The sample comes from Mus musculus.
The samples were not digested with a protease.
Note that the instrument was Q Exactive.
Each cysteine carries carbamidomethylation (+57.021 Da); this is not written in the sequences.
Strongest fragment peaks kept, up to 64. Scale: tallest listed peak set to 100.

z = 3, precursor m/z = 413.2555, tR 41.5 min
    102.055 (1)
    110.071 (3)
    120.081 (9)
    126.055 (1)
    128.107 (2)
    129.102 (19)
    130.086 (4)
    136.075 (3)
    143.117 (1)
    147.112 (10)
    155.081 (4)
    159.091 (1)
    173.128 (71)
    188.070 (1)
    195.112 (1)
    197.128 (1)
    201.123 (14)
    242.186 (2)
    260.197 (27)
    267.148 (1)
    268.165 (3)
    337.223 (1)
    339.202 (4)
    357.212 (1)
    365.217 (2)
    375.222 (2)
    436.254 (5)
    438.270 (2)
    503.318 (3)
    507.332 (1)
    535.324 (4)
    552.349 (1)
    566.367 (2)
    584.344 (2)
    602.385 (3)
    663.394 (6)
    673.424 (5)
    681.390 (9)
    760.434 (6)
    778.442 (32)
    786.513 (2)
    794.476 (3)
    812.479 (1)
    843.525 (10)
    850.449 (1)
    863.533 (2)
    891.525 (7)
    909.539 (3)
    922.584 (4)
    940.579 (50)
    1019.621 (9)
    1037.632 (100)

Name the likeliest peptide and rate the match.
SLPPGLAVKDLK (almost certain, 99%)

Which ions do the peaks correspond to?
y1	147.112
y2	260.197
y3	375.222
y4	503.318
y5	602.385
y6	673.424
y7	786.513
y8	843.525
y9	940.579
y10	1037.632
b2	201.123
b9	863.533
y1-H2O	129.102
y1-NH3	130.086
y2-H2O	242.186
y3-H2O	357.212
y10-H2O	1019.621
a2	173.128
internal-PG	155.081
internal-PP	195.112
internal-PGL	268.165
internal-PGLA	339.202
internal-LPPG	365.217
internal-PPGLA	436.254
internal-PGLAV	438.270
internal-PPGLAV	535.324
internal-PGLAVK	566.367

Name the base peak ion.
At m/z 1037.632 the ion is y10, which denotes the last 10 residues (PPGLAVKDLK), charge 1+.

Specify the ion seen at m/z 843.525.
m/z 843.525 is identified as y8, representing the last 8 residues (GLAVKDLK), charge 1+.

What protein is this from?
Large ribosomal subunit protein eL38 (Rpl38, Q9JJI8), residues 59 to 70.

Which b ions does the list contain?
b2 and b9.